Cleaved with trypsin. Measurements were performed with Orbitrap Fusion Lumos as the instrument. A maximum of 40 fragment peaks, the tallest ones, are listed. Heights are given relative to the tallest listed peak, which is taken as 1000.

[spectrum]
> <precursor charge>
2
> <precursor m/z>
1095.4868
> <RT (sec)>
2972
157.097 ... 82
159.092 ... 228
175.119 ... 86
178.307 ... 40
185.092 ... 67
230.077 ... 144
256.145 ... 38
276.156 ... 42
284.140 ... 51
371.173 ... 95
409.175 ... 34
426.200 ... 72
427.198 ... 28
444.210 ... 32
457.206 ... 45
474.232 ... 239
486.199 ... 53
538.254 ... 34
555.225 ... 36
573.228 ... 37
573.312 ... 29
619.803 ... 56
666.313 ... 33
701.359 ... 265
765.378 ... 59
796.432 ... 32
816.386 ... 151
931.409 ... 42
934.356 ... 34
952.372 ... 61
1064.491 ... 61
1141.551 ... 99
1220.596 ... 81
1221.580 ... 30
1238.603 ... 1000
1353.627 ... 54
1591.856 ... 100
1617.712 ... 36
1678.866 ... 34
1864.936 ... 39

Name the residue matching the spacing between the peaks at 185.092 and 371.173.
The spacing of 186.081 matches tryptophan (W), whose residue mass is 186.079.

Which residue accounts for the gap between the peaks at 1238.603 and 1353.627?
The interval measures 115.024 and matches aspartate (D), residue mass 115.027.

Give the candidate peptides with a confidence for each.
{"SPWSN[Deamidated]TYDPPLDDGAVPSDR": "98%"}

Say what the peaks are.
157.097 a2 | 159.092 Imm-W | 175.119 y1 | 185.092 b2 | 256.145 int. PW-CO | 284.140 int. PW | 371.173 b3 | 457.206 y4-NH3 | 474.232 y4 | 486.199 int. PWSN[Deamidated] | 538.254 int. PPLDD | 555.225 b5-H2O | 573.228 b5 | 619.803 y12^2 | 701.359 y7 | 816.386 y8 | 931.409 y9 | 934.356 b8-H2O | 952.372 b8 | 1141.551 y11 | 1220.596 y12-H2O | 1221.580 y12-NH3 | 1238.603 y12 | 1353.627 y13

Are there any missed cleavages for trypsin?
No missed sites.

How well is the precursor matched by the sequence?
The calculated m/z equals 1095.4847; accordingly, the error equals +1.9 ppm.

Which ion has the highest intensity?
m/z 1238.603 is labelled y12, which refers to the last 12 residues (PPLDDGAVPSDR), charge 1+.